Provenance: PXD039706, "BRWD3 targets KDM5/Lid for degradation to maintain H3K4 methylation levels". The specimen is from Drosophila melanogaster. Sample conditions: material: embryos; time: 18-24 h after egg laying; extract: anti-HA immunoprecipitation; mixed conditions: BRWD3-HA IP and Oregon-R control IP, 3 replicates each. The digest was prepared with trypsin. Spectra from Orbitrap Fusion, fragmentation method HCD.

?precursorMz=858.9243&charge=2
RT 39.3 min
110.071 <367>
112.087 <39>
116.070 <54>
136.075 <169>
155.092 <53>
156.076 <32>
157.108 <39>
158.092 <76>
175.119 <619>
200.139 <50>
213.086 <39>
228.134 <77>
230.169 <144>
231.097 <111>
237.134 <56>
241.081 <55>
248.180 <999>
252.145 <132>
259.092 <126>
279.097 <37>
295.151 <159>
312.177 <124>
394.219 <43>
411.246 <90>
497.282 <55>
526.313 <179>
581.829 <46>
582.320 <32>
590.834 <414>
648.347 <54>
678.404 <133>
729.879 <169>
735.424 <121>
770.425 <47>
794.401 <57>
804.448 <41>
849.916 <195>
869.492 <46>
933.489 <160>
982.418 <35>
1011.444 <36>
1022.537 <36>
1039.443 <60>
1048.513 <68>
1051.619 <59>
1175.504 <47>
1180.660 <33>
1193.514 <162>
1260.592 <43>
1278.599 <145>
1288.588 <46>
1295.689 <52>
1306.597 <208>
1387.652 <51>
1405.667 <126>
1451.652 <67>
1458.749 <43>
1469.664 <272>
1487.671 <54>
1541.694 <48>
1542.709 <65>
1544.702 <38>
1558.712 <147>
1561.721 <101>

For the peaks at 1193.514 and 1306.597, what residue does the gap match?
The spacing comes out at 113.083. That corresponds to leucine or isoleucine (L/I), residue mass 113.084.

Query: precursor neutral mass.
With 1.00728 as the proton mass, (m/z − 1.00728) × 2 = 1715.834 Da.

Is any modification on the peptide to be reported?
Yes, this peptide has a TMT 6/10/11-plex tag on the N-terminus.

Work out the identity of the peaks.
m/z 175.119: y1
m/z 312.177: y2
m/z 411.246: y3
m/z 678.404: y6
m/z 735.424: y7
m/z 982.418: b6
m/z 1039.443: b7
m/z 1193.514: b9
m/z 1306.597: b10
m/z 1405.667: b11
m/z 157.108: y1-18
m/z 158.092: y1-17
m/z 295.151: y2-17
m/z 394.219: y3-17
m/z 804.448: y8-18
m/z 933.489: y9-18
m/z 1048.513: y10-18
m/z 1175.504: b9-18
m/z 1288.588: b10-18
m/z 1387.652: b11-18
m/z 1011.444: a7
m/z 1278.599: a10
m/z 849.916: precursor-18(2+)
m/z 237.134: int VH
m/z 279.097: int YD
m/z 110.071: imm(H)
m/z 112.087: imm(R-17)
m/z 136.075: imm(Y)
m/z 230.169: tag ion

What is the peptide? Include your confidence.
[TMT6plex]-EEYDESGPGIVHR 0.99

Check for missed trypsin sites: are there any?
None present.

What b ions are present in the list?
b6, b7, b9, b10 and b11.